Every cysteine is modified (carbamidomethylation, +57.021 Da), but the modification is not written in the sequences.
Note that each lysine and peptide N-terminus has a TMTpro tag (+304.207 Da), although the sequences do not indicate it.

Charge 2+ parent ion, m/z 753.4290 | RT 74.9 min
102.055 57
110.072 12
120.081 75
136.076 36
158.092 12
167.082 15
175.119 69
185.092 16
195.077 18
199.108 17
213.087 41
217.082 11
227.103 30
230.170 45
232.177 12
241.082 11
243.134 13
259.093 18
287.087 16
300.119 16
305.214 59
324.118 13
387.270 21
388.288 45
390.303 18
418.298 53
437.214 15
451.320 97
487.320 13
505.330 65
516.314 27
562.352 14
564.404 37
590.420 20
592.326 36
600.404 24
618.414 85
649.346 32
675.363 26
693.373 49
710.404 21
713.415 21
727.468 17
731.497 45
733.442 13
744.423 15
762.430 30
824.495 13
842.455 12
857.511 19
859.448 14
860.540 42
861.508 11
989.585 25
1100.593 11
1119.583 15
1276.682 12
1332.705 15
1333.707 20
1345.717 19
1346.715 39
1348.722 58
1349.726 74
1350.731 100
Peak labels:
mz,ion
175.119,y1 +R
387.270,y3 +LV
516.314,y4 +E
744.423,y6 +VE
857.511,y7 +I
1100.593,y9 +NE
649.346,b3 +TNE
762.430,b4 +I
861.508,b5 +V
1119.583,b7 +EE
158.092,y1-NH3
102.055,imm(E)
305.214,intact tag
Likeliest peptide: TNEIVEELVR
Estimated confidence: fairly high, 90%
Molecular formula: C59[13C]7H113N15[15N]2O22; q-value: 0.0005; Measured neutral mass: 1504.843 Da

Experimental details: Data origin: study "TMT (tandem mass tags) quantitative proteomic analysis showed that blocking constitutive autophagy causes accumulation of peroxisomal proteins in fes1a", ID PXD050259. Derived from Arabidopsis thaliana. Nine-day-old seedlings were lysed in SDT buffer, digested with trypsin by FASP, and 100 µg peptides per sample were TMT-labelled. The pooled peptides were fractionated and analysed by LC-MS/MS on a Q Exactive HF. Conditions of this sample: material: seedlings; medium: MS solid medium. The enzyme used for digestion was trypsin. The mass spectrometer used was Q Exactive HF, with HCD as the fragmentation method.